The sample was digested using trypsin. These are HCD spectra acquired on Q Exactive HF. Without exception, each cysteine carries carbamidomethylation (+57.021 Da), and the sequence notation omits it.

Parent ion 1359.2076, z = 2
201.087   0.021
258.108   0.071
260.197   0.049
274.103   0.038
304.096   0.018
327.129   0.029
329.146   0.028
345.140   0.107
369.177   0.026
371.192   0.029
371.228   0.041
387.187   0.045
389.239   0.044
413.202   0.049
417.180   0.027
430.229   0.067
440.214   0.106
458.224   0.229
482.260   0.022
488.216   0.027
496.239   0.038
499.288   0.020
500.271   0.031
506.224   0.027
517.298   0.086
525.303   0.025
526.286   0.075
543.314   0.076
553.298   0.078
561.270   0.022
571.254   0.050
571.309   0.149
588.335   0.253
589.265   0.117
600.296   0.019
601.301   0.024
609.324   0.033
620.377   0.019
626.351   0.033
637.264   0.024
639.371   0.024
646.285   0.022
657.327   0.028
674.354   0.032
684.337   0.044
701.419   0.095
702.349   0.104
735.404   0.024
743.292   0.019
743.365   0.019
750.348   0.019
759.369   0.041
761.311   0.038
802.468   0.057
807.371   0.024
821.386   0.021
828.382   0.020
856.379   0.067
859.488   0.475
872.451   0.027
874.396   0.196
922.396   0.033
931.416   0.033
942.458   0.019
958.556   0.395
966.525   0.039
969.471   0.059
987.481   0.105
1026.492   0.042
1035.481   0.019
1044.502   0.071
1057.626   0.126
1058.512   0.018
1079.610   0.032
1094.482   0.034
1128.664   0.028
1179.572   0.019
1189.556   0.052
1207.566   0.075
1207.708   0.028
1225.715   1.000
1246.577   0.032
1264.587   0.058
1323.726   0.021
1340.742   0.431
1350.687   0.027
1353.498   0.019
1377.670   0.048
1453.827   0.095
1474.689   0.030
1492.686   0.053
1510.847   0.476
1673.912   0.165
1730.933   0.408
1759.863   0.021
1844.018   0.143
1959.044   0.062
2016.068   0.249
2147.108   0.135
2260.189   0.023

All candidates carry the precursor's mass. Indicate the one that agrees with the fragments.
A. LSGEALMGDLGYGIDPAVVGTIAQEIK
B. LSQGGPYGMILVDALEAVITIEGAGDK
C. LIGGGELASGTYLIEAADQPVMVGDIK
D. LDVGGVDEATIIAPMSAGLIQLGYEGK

Best fit: A
Matches (b and y ions) = 34 for A, 0 for B, 1 for C and 1 for D.

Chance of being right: 99%
Fragment matches: 260.197 (y2 +IK) | 389.239 (y3 +E) | 517.298 (y4 +Q) | 588.335 (y5 +A) | 701.419 (y6 +I) | 802.468 (y7 +T) | 859.488 (y8 +G) | 958.556 (y9 +V) | 1057.626 (y10 +V) | 1128.664 (y11 +A) | 1225.715 (y12 +P) | 1340.742 (y13 +D) | 1453.827 (y14 +I) | 1510.847 (y15 +G) | 1673.912 (y16 +Y) | 1730.933 (y17 +G) | 1844.018 (y18 +L) | 1959.044 (y19 +D) | 2016.068 (y20 +G) | 2147.108 (y21 +M) | 2260.189 (y22 +L) | 387.187 (b4) | 458.224 (b5 +A) | 571.309 (b6 +L) | 702.349 (b7 +M) | 759.369 (b8 +G) | 874.396 (b9 +D) | 987.481 (b10 +L) | 1044.502 (b11 +G) | 1207.566 (b12 +Y) | 1264.587 (b13 +G) | 1377.670 (b14 +I) | 1492.686 (b15 +D) | 1759.863 (b18 +PAV) | 371.228 (y3-H2O) | 499.288 (y4-H2O) | 500.271 (y4-NH3) | 1207.708 (y12-H2O) | 1323.726 (y13-NH3) | 369.177 (b4-H2O) | 440.214 (b5-H2O) | 553.298 (b6-H2O) | 684.337 (b7-H2O) | 856.379 (b9-H2O) | 969.471 (b10-H2O) | 1026.492 (b11-H2O) | 1189.556 (b12-H2O) | 1246.577 (b13-H2O) | 1474.689 (b15-H2O) | 430.229 (a5) | 543.314 (a6) | 674.354 (a7) | 1179.572 (a12) | 1350.687 (p-NH3^2+) | 201.087 (internal EA) | 258.108 (internal QE) | 274.103 (internal SGE) | 304.096 (internal MGD) | 329.146 (internal AQE) | 345.140 (internal SGEA) | 371.192 (internal QEI) | 417.180 (internal LMGD) | 525.303 (internal PAVVGT)